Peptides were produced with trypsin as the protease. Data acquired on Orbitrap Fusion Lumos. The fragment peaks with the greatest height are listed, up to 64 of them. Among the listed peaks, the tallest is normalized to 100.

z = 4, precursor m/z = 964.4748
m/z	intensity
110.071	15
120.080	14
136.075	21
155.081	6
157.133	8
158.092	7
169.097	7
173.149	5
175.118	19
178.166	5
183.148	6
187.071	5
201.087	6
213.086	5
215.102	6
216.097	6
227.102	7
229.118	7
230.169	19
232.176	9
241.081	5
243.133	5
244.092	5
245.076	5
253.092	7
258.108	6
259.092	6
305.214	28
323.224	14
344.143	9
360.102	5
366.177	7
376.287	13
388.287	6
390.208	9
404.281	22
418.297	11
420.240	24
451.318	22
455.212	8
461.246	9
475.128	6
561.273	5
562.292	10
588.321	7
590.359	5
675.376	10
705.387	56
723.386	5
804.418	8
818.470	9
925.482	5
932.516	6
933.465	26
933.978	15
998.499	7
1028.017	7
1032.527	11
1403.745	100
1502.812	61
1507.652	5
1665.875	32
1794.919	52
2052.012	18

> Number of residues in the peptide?
The peptide has 31 residues.

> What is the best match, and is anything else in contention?
(+304.21)-DYRPIPELDVYEAEGLALDDEDVEELTASQR 0.99

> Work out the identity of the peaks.
175.12 is y1 | 390.21 is y3 | 461.25 is y4 | 562.29 is y5 | 675.38 is y6 | 804.42 is y7 | 933.47 is y8 | 1032.53 is y9 | 420.24 is b1 | 588.32 is b7^2+ | 1403.75 is b9 | 1502.81 is b10 | 1665.88 is b11 | 1794.92 is b12 | 2052.01 is b15 | 158.09 is y1-17 | 932.52 is b5-17 | 187.07 is internal EG | 201.09 is internal EA | 215.10 is internal DV | 216.10 is internal SQ | 227.10 is internal PE | 229.12 is internal LD | 241.08 is internal EE-18 | 243.13 is internal EL | 245.08 is internal DE | 258.11 is internal AEG | 259.09 is internal EE | 344.14 is internal LDD | 360.10 is internal DDE | 455.21 is internal PELD | 475.13 is internal DDED | 136.08 is imm Y | 305.21 is cleaved tag

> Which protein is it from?
DNA replication licensing factor MCM2 (Mcm2, P97310), residues 80 to 110.